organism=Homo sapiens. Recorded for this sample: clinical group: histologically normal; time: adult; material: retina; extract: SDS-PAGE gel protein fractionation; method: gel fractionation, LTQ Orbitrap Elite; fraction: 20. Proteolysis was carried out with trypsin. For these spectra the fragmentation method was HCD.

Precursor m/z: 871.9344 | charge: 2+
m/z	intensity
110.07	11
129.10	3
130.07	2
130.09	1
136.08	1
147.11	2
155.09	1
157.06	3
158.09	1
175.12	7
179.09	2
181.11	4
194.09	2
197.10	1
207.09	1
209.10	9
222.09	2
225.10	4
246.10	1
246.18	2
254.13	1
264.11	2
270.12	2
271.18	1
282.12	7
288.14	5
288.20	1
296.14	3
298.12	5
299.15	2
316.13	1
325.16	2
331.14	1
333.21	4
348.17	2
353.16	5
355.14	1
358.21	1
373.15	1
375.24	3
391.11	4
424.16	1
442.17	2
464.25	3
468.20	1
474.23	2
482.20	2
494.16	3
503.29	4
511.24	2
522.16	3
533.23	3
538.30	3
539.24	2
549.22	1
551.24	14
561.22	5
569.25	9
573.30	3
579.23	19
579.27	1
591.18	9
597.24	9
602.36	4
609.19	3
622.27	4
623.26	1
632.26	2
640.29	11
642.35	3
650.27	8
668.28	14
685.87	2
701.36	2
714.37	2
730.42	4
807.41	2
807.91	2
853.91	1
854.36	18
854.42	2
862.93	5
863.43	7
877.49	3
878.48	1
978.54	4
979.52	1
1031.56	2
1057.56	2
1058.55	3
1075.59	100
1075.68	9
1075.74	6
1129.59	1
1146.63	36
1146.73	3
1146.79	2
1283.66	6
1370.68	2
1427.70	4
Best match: EWGSHAPTFQVQSIR
P(correct): 99%
Elemental formula: C78H115N23O23
Calculated monoisotopic mass: 1741.8536 Da
Backbone bonds with an ion: 14 of 14
From protein: Beta-crystallin A4 (CRYBA4, P53673)
Position in protein: 178-192
Organism: Homo sapiens
Interpreted peaks: 110.07 imm. H | 158.09 y1-NH3 | 175.12 y1 | 181.11 int HA-CO | 197.10 int SH-CO | 207.09 int SH-H2O | 209.10 int HA | 225.10 int SH | 264.11 int GSH-H2O | 271.18 y2-NH3 | 282.12 int GSH | 288.14 a2 | 288.20 y2 | 296.14 int SHA | 298.12 b2-H2O | 316.13 b2 | 331.14 int WGS | 353.16 int GSHA | 355.14 b3-H2O | 358.21 y3-NH3 | 373.15 b3 | 375.24 y3 | 442.17 b4-H2O | 474.23 int PTFQ | 503.29 y4 | 538.30 y9++ | 569.25 a5 | 573.30 int PTFQV | 579.23 b5-H2O | 597.24 b5 | 602.36 y5 | 640.29 a6 | 642.35 y11++ | 650.27 b6-H2O | 668.28 b6 | 685.87 y12++ | 701.36 int PTFQVQ | 714.37 y13++ | 730.42 y6 | 807.41 y14++ | 807.91 y14++ 13C | 862.93 parent-H2O++ | 863.43 parent-H2O++ 13C | 877.49 y7 | 978.54 y8 | 1075.59 y9 | 1146.63 y10